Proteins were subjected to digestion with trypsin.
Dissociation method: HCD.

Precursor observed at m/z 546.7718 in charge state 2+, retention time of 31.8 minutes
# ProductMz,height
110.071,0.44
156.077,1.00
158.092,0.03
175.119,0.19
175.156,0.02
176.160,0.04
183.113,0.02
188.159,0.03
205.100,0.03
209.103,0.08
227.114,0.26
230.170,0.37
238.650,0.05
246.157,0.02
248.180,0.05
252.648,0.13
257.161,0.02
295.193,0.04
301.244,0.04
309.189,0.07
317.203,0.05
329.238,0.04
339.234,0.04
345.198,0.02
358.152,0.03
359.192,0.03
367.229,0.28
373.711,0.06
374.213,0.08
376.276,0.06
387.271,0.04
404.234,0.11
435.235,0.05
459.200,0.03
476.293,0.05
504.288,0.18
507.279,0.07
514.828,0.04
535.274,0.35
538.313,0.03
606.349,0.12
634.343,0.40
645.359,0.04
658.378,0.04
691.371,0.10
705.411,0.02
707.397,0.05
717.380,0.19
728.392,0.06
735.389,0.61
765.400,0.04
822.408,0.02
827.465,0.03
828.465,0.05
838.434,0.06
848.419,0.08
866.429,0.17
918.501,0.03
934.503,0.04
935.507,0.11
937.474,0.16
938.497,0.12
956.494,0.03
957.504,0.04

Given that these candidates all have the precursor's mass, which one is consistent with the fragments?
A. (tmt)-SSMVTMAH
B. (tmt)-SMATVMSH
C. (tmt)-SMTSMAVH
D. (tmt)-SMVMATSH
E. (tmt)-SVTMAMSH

Answer: A

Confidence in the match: 0.99
Assignments: 156.08: y1 | 227.11: y2 | 358.15: y3 | 459.20: y4 | 317.20: b1 | 404.23: b2 | 535.27: b3 | 634.34: b4 | 735.39: b5 | 866.43: b6 | 937.47: b7 | 209.10: y2-H2O | 717.38: b5-H2O | 848.42: b6-H2O | 507.28: a3 | 606.35: a4 | 707.40: a5 | 838.43: a6 | 110.07: H immonium | 230.17: cleaved tag